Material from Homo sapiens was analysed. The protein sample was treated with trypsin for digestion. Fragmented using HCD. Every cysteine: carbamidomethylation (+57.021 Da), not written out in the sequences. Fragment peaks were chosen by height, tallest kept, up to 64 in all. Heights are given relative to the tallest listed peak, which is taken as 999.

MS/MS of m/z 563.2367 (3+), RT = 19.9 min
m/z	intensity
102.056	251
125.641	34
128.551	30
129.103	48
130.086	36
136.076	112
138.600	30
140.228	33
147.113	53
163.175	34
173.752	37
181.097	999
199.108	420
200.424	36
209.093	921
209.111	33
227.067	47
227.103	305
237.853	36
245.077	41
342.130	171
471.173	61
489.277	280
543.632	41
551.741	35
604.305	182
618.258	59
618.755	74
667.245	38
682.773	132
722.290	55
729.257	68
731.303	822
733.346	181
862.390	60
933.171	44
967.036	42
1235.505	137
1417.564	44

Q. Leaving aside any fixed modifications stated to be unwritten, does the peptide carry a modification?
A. None.

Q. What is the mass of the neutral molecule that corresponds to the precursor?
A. By the relation M = (m/z − 1.00728) × 3, M is 1686.688 Da.

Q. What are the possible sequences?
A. EPPEDEEEEDGREK
Chance of being right: 99%

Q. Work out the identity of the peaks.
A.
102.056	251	a1
125.641	34	n/a
128.551	30	n/a
129.103	48	y1-H2O
130.086	36	y1-NH3
136.076	112	n/a
138.600	30	n/a
140.228	33	n/a
147.113	53	y1
163.175	34	n/a
173.752	37	n/a
181.097	999	n/a
199.108	420	a2
200.424	36	n/a
209.093	921	b2-H2O
209.111	33	n/a
227.067	47	ED-H2O internal
227.103	305	b2
237.853	36	n/a
245.077	41	ED internal
342.130	171	PED internal
471.173	61	PEDE internal
489.277	280	y4
543.632	41	n/a
551.741	35	y9-H2O^2+
604.305	182	y5
618.258	59	y10^2+
618.755	74	y10^2+ 13C
667.245	38	n/a
682.773	132	y11^2+
722.290	55	y12-H2O^2+
729.257	68	PEDEEE internal
731.303	822	y12^2+
733.346	181	y6
862.390	60	y7
933.171	44	n/a
967.036	42	n/a
1235.505	137	y10
1417.564	44	n/a

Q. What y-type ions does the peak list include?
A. y1, y4, y5, y6, y7, y10, y11 and y12.